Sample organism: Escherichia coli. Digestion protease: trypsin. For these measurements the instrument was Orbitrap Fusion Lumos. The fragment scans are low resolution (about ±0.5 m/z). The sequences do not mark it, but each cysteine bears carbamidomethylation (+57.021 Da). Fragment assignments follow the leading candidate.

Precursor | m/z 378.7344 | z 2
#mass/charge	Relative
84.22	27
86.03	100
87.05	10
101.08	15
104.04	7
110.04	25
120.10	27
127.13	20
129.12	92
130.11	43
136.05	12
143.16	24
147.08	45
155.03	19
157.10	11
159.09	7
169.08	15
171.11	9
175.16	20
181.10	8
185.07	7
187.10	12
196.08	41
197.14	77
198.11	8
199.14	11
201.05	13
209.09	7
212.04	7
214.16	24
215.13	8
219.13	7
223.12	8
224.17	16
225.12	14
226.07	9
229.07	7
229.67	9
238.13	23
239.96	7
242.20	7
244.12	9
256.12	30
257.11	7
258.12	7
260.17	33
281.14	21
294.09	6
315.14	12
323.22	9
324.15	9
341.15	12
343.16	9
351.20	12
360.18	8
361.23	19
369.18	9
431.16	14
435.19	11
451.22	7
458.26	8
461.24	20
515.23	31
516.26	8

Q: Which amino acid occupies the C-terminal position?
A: Lysine, i.e. K.

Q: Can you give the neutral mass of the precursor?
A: By the relation M = (m/z − 1.00728) × 2, M is 755.454 Da.

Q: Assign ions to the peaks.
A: [(86.03, "L/I immonium"), (101.08, "a(1)+"), (129.12, "y(1)-H2O+"), (147.08, "y(1)+"), (214.16, "a(2)+"), (224.17, "b(2)-H2O+"), (258.12, "y(5)++"), (260.17, "y(2)+"), (281.14, "b(3)-H2O+"), (361.23, "y(3)+"), (458.26, "y(4)+"), (515.23, "y(5)+"), (516.26, "y(5)+ M+1")]

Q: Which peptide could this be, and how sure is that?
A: QIGPTLK - almost certain

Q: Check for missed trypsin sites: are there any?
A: Missed sites: 0.

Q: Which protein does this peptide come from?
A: Glutathione synthetase (gshB, P58578), residues 257 to 263.

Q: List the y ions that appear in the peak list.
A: y1, y2, y3, y4 and y5.